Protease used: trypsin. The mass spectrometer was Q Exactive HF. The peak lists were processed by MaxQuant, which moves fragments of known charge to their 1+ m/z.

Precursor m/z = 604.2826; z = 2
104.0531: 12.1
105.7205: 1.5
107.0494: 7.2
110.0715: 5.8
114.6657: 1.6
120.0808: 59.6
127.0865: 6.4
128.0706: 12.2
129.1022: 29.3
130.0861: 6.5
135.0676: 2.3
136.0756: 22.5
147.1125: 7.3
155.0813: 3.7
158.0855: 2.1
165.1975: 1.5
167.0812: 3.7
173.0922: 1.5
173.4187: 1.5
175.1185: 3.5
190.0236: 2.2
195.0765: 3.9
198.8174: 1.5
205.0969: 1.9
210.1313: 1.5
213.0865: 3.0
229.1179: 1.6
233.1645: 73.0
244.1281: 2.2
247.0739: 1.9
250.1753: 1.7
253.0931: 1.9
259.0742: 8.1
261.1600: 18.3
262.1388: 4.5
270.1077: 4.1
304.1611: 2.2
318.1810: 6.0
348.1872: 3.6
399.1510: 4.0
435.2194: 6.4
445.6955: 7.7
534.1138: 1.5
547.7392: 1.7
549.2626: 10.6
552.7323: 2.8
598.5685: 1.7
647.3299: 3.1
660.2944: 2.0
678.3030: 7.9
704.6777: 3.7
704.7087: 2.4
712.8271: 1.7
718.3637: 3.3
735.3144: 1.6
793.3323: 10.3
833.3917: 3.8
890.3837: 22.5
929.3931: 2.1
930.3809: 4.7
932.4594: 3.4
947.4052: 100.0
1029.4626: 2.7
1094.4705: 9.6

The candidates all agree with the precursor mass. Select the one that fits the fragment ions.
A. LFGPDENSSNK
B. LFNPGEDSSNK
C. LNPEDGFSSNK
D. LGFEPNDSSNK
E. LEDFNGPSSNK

A, which is LFGPDENSSNK. Totals of matched b and y ions: 13 for A, 7 for B, 7 for C, 10 for D and 7 for E.

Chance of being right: 99%
Fragment annotation: 147.1125 y1, 348.1872 y3, 435.2194 y4, 549.2626 y5, 678.3030 y6, 793.3323 y7, 890.3837 y8, 445.6955 y8++, 1094.4705 y10, 547.7392 y10++, 261.1600 b2, 318.1810 b3, 947.4052 b9, 129.1022 y1-H2O, 130.0861 y1-NH3, 244.1281 y2-NH3, 660.2944 y6-H2O, 929.3931 b9-H2O, 930.3809 b9-NH3, 233.1645 a2, 127.0865 GP-CO internal, 155.0813 GP internal, 205.0969 FG internal, 213.0865 PD internal, 270.1077 GPD internal, 399.1510 GPDE internal, 120.0808 immonium F